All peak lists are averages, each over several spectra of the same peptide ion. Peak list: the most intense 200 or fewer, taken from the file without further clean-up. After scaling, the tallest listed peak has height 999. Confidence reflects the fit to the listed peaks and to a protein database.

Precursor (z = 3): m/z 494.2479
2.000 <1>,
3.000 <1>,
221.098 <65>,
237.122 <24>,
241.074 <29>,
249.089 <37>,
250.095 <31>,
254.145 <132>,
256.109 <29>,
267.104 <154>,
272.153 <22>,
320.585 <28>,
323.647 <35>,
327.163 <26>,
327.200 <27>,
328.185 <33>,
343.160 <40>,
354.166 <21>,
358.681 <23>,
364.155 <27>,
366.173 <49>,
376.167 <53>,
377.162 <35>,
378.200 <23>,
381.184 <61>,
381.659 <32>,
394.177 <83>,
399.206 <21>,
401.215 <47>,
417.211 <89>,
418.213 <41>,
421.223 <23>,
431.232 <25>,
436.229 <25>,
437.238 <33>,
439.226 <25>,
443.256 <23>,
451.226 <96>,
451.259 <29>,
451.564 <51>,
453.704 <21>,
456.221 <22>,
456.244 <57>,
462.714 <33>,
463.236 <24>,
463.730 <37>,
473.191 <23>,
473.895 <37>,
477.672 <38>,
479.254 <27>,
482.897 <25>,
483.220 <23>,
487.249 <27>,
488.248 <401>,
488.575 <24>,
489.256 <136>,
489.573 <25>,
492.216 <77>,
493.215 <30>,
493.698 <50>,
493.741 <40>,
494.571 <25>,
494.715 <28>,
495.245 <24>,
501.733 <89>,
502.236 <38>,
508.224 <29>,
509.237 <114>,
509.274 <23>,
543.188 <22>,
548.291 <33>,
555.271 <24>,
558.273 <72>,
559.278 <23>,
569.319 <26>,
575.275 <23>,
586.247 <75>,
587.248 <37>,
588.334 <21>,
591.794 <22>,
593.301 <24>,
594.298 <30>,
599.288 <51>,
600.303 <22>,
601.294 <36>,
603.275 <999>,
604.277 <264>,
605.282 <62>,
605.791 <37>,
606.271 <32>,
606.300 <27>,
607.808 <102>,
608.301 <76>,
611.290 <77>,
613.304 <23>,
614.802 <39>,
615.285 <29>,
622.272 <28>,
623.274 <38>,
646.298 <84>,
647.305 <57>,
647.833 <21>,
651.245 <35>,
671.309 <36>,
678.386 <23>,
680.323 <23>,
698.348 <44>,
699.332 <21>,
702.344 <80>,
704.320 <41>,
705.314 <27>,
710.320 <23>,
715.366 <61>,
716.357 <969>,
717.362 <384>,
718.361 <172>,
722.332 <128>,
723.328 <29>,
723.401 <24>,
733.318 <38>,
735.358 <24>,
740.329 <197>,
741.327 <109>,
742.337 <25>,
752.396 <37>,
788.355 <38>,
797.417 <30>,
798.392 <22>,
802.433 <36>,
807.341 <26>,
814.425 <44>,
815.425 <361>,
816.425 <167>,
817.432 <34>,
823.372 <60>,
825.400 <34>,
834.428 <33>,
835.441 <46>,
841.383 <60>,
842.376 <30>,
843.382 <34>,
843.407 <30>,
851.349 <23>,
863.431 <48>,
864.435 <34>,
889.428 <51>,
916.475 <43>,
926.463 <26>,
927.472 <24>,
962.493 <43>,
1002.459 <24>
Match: EHVLNELHQQPH [0.99]
PTMs: none | Chemical formula: C64H97N21O20 | Explained intensity: 24%
Ions assigned: y3 (381.184), y4 (509.237), y5 (646.298), y5++ (323.647), y8 (1002.459), y8++ (501.733), y9++ (558.273), y10++ (607.808), y11+++ (451.226), b2 (267.104), b3 (366.173), b4 (479.254), b5 (593.301), b6 (722.332), b10++ (614.802), y3-NH3 (364.155), y4-NH3 (492.216), y10-NH3++ (599.288), b2-H2O (249.089), b5-H2O (575.275), b6-H2O (704.320), b6-NH3 (705.314), b10-NH3++ (606.271), a4 (451.259), precursor-H2O+++ (488.248), precursor-NH3+++ (488.575), int VLN (327.200), int QQP (354.166), int HQQ (394.177), int VLNE (456.244), y11+++ 13C (451.564), y4-NH3 13C (493.215), y8++ 13C (502.236), y10++ 13C (608.301), y5 13C (647.305), b6 13C (723.328)

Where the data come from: Organism of origin: Zea mays. Fragmentation | CID.